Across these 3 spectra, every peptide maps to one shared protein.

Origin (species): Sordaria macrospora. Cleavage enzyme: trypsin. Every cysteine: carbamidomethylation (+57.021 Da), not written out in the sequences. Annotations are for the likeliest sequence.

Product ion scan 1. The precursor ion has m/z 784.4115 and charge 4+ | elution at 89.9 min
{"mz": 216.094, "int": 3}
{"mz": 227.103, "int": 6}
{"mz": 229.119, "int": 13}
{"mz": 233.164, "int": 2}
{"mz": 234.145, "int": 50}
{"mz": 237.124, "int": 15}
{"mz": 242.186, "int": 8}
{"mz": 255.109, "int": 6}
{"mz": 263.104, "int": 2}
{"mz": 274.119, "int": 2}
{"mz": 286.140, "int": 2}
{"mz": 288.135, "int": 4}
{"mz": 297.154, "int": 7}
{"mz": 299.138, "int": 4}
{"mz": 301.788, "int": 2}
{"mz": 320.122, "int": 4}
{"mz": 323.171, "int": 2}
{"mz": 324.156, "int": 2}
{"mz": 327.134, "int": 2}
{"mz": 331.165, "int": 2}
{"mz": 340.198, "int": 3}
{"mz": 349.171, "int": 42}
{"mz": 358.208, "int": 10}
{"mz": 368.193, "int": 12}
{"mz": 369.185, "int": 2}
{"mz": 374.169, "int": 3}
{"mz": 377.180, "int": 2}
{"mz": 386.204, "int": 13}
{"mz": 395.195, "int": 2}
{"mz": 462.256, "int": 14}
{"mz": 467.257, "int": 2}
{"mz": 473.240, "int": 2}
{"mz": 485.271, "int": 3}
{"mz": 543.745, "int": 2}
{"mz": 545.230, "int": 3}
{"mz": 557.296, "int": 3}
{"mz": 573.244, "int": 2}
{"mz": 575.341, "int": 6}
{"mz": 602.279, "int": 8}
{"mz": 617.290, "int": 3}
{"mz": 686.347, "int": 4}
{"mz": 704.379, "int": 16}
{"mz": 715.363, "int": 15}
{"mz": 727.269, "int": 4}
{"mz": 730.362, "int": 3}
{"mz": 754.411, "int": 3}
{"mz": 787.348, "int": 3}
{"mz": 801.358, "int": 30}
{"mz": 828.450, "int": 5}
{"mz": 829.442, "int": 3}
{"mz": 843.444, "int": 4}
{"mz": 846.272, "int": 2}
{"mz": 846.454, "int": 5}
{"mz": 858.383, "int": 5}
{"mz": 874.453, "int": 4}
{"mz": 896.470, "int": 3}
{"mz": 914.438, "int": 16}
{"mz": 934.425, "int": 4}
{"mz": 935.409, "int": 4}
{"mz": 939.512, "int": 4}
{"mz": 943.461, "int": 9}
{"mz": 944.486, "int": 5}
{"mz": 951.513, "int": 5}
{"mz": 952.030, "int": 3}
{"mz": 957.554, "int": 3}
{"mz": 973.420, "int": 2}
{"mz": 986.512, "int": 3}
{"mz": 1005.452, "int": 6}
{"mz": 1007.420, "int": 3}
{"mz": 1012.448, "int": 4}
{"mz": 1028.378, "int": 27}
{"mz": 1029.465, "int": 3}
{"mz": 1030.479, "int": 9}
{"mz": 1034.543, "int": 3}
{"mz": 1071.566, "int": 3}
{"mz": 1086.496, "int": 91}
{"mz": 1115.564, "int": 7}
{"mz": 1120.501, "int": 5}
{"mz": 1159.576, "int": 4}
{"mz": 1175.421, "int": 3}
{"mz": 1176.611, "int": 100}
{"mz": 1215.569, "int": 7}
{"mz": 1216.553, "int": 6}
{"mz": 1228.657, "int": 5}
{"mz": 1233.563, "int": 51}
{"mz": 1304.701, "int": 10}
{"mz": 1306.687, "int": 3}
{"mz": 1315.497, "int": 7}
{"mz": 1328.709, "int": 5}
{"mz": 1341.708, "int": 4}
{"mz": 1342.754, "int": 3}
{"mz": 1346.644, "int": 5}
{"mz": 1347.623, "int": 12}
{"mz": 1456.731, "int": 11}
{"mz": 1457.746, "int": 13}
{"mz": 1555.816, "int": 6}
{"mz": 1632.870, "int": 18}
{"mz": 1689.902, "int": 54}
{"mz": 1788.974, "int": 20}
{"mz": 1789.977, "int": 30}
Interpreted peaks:
mz,ion
234.145,y2 +SK
349.171,y3 +N(deam)
462.256,y4 +I
575.341,y5 +I
704.379,y6 +E
1176.611,y10
1304.701,y11 +K
1632.870,y15
1689.902,y16 +G
1788.974,y17 +V
229.119,b2 +DL
557.296,b5 +AKE
686.347,b6 +E
801.358,b7 +D
914.438,b8 +I
1029.465,b9 +D
1086.496,b10 +G
543.745,b10 2+
1233.563,b11 +F
617.290,b11 2+
1346.644,b12 +L
331.165,y3-H2O
467.257,y8-NH3 2+
1159.576,y10-NH3
1012.448,b9-NH3
1215.569,b11-H2O
1216.553,b11-NH3
227.103,internal PE
242.186,internal LK
286.140,internal IDG
320.122,internal DGF
374.169,internal PEF
473.240,internal PEFV
602.279,internal PEFVE
715.363,internal PEFVEI
1789.977,y17 isotope
Peptide: DLAKEEDIDGFLVGGASLKPEFVEIIN(deam)SK - secure, 99%

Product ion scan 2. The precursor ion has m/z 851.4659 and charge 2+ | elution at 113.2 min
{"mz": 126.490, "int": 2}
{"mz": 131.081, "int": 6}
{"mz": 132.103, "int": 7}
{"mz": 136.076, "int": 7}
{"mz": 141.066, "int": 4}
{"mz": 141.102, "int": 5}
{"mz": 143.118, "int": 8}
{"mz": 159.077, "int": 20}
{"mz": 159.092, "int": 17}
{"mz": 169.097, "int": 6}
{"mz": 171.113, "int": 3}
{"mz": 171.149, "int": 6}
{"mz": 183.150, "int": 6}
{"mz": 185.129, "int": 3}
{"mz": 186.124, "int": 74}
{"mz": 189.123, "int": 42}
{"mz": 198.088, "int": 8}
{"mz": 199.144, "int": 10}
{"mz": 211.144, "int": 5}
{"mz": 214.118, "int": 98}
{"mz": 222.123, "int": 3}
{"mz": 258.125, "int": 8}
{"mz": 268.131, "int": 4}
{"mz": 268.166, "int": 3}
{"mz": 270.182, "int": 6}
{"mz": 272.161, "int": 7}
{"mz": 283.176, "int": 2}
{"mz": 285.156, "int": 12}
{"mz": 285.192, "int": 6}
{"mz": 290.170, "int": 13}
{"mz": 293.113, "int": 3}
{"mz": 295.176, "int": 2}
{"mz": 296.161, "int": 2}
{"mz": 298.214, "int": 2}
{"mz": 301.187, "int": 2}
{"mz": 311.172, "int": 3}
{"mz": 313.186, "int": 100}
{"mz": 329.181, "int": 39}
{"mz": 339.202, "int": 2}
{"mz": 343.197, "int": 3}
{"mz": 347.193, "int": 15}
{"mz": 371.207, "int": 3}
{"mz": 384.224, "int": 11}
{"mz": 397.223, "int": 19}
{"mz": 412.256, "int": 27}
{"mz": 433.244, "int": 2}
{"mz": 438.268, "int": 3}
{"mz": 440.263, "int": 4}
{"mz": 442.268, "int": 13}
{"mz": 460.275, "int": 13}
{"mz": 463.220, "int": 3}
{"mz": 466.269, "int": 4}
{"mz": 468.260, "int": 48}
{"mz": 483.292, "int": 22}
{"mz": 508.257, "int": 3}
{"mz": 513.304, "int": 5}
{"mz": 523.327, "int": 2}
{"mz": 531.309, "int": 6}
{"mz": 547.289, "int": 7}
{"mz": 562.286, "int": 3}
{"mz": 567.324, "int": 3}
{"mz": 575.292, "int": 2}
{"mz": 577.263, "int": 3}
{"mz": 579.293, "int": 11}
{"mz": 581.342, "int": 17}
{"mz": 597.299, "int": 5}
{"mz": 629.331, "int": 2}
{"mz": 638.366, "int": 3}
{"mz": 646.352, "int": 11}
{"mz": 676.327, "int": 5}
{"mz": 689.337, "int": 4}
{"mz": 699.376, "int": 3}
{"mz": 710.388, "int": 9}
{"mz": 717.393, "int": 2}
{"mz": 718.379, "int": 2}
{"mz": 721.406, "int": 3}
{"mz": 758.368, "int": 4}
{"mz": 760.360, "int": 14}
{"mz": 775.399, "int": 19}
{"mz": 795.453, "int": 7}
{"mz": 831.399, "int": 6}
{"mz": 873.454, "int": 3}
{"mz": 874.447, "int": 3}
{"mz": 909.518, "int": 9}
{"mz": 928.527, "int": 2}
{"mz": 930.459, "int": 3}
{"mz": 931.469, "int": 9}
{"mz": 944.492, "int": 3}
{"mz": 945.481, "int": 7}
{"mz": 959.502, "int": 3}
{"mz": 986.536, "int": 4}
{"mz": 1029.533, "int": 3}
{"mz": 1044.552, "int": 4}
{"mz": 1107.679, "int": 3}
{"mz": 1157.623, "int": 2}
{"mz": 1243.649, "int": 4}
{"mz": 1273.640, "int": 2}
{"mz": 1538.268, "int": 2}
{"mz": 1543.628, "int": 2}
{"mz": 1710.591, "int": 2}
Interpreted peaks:
mz,ion
132.103,y1 +L
189.123,y2 +G
290.170,y3 +T
347.193,y4 +G
460.275,y5 +I
531.309,y6 +A
717.393,y7 +W
214.118,b2 +NV
313.186,b3 +V
412.256,b4 +V
483.292,b5 +A
646.352,b6 +Y
775.399,b7 +E
171.113,y2-H2O
272.161,y3-H2O
329.181,y4-H2O
442.268,y5-H2O
513.304,y6-H2O
699.376,y7-H2O
909.518,y9-H2O
295.176,b3-H2O
296.161,b3-NH3
466.269,b5-NH3
629.331,b6-NH3
758.368,b7-NH3
186.124,a2
285.192,a3
131.081,internal GT-CO
141.066,internal GT-H2O
159.077,internal GT
171.149,internal VV-CO
183.150,internal PI-CO
185.129,internal AI
199.144,internal VV
211.144,internal PI
258.125,internal WA
270.182,internal VVA
293.113,internal YE
298.214,internal VVV
343.197,internal AIGT
371.207,internal IWA
397.223,internal PIW
433.244,internal VVAY
463.220,internal VAYE
468.260,internal PIWA
581.342,internal PIWAI
638.366,internal PIWAIG
136.076,Y immonium
159.092,W immonium
Peptide: NVVVAYEPIWAIGTGL - secure, 99%

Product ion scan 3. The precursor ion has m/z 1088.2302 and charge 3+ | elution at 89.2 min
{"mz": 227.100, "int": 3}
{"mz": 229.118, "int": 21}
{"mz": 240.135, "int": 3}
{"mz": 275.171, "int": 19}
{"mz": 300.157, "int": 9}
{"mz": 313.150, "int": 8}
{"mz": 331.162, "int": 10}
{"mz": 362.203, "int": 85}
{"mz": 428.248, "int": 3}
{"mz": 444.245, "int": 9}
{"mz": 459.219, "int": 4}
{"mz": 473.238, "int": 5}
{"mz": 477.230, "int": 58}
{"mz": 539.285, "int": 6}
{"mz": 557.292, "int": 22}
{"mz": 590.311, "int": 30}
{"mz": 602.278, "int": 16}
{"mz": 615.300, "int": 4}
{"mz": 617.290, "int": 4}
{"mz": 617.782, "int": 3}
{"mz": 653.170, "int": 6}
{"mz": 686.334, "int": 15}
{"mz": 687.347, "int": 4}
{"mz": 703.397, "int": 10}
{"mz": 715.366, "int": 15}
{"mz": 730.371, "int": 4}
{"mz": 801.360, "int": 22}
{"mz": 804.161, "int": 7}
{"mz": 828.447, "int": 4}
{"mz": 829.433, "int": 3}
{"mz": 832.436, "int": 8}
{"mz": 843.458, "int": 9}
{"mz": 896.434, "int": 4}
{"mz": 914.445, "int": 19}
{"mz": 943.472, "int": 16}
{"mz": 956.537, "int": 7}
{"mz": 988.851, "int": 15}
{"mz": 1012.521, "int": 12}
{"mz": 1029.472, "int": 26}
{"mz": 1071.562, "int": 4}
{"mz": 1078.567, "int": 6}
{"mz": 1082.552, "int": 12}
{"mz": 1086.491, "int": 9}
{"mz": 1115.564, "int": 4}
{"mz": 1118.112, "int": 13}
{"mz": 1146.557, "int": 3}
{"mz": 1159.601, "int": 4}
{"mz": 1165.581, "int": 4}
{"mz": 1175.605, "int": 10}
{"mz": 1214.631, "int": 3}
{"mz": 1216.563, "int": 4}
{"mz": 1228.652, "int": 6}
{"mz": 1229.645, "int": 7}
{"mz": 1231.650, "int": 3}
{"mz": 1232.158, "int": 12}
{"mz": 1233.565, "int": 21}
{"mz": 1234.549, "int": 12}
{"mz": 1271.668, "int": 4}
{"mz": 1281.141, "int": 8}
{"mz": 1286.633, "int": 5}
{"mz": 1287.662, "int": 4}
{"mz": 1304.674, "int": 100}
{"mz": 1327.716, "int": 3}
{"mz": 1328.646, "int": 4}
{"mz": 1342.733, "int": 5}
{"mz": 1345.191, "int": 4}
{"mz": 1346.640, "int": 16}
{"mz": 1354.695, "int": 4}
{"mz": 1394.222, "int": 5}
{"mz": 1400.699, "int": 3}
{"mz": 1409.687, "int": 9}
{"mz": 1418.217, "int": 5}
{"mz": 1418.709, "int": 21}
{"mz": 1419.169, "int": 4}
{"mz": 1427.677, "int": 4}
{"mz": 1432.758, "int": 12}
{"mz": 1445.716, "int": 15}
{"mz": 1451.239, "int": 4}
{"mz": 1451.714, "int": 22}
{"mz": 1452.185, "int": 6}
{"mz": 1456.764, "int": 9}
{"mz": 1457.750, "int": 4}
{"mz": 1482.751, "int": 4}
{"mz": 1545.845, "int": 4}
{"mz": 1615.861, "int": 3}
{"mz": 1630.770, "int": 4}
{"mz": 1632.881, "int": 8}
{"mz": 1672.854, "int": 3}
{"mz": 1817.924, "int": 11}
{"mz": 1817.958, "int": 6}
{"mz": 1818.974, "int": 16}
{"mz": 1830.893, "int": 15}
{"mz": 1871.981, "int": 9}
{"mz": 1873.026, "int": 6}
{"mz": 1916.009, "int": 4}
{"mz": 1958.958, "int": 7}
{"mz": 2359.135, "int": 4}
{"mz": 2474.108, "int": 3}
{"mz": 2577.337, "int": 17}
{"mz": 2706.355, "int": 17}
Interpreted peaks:
mz,ion
275.171,y2 +KQ
362.203,y3 +S
477.230,y4 +N(deam)
590.311,y5 +I
703.397,y6 +I
832.436,y7 +E
1078.567,y9 +FV
1304.674,y11 +PE
1432.758,y12 +K
1545.845,y13 +L
1632.881,y14 +S
1817.958,y17 +GGA
1231.650,y23 2+
2577.337,y24 +D
2706.355,y25 +E
1418.217,y26 2+ +E
229.118,b2 +DL
300.157,b3 +A
428.248,b4 +K
557.292,b5 +E
686.334,b6 +E
801.360,b7 +D
914.445,b8 +I
1029.472,b9 +D
1086.491,b10 +G
1233.565,b11 +F
617.290,b11 2+
1346.640,b12 +L
1445.716,b13 +V
1830.893,b18
1451.239,b27 2+
459.219,y4-H2O
1615.861,y14-NH3
843.458,y15-H2O 2+
1345.191,y25-NH3 2+
1409.687,y26-NH3 2+
539.285,b5-H2O
896.434,b8-H2O
1328.646,b12-H2O
1082.552,parent-NH3 3+
313.150,internal N(deam)SK-H2O
331.162,internal N(deam)SK
444.245,internal IN(deam)SK
473.238,internal PEFV
602.278,internal PEFVE
715.366,internal PEFVEI
Peptide: DLAKEEDIDGFLVGGASLKPEFVEIIN(deam)SKQ - secure, 99%

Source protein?
Triosephosphate isomerase (SMACR_02004, A0A8S8ZJU5).

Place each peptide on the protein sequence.
NVVVAYEPIWAIGTGL (161-176), DLAKEEDIDGFLVGGASLKPEFVEIINSK (221-249), DLAKEEDIDGFLVGGASLKPEFVEIINSKQ (221-250).

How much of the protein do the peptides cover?
18% of the protein: 46 of 250 residues.